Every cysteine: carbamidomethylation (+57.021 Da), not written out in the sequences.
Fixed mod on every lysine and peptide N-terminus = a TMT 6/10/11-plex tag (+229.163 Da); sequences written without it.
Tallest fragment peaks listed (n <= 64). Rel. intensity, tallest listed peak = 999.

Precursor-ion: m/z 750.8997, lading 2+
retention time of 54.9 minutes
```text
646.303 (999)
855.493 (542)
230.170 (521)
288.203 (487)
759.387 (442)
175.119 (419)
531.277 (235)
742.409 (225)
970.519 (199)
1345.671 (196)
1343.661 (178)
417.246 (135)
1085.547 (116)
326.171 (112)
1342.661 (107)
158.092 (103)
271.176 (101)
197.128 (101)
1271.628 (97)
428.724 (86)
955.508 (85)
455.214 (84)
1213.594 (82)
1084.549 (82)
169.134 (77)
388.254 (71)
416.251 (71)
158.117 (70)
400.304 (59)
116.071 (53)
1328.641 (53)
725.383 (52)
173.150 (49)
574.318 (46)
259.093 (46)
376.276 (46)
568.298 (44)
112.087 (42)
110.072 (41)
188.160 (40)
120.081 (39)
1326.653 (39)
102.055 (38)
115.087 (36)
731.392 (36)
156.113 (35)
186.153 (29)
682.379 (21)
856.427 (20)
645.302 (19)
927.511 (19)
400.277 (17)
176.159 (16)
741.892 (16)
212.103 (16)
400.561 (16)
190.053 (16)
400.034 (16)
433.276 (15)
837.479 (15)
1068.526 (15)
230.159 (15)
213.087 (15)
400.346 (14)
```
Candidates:
* WDDIPVEELR [0.99]
Calculated mass: 1499.7823 Da | Intensity explained: 79% | Cleavages seen: 8 of 9 | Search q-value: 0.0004 | From protein: Leukemia inhibitory factor receptor (Lifr, O70535) | Location: 740-749 | Species: Rattus norvegicus | Order not fixed by the main ion series: P5-V6
What each peak is:
```text
646.303 (999) (b3)
855.493 (542) (y7)
230.170 (521) (intact tag)
288.203 (487) (y2)
759.387 (442) (b4)
175.119 (419) (y1)
531.277 (235) (b2)
742.409 (225) (y6)
970.519 (199) (y8)
1345.671 (196) (?)
1343.661 (178) (?)
417.246 (135) (y3)
1085.547 (116) (y9)
326.171 (112) (int. DIP)
1342.661 (107) (?)
158.092 (103) (y1-NH3)
271.176 (101) (y2-NH3)
197.128 (101) (int. PV)
1271.628 (97) (?)
428.724 (86) (?)
955.508 (85) (b6)
455.214 (84) (int. PVEE)
1213.594 (82) (b8)
1084.549 (82) (b7)
169.134 (77) (int. PV-CO)
388.254 (71) (a1)
416.251 (71) (b1)
158.117 (70) (?)
400.304 (59) (?)
116.071 (53) (?)
1328.641 (53) (?)
725.383 (52) (y6-NH3)
173.150 (49) (?)
574.318 (46) (?)
259.093 (46) (int. EE)
376.276 (46) (?)
568.298 (44) (int. PVEEL)
112.087 (42) (imm(R-NH3))
110.072 (41) (?)
188.160 (40) (?)
120.081 (39) (?)
1326.653 (39) (?)
102.055 (38) (imm(E))
115.087 (36) (?)
731.392 (36) (a4)
156.113 (35) (?)
186.153 (29) (?)
682.379 (21) (?)
856.427 (20) (?)
645.302 (19) (?)
927.511 (19) (a6)
400.277 (17) (?)
176.159 (16) (?)
741.892 (16) (p-H2O++)
212.103 (16) (?)
400.561 (16) (?)
190.053 (16) (?)
400.034 (16) (?)
433.276 (15) (?)
837.479 (15) (y7-H2O)
1068.526 (15) (y9-NH3)
230.159 (15) (?)
213.087 (15) (?)
400.346 (14) (?)
```

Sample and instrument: Sample species: Rattus norvegicus. Protease for the digest: trypsin. For these measurements the instrument was Q Exactive and fragmentation was done by HCD.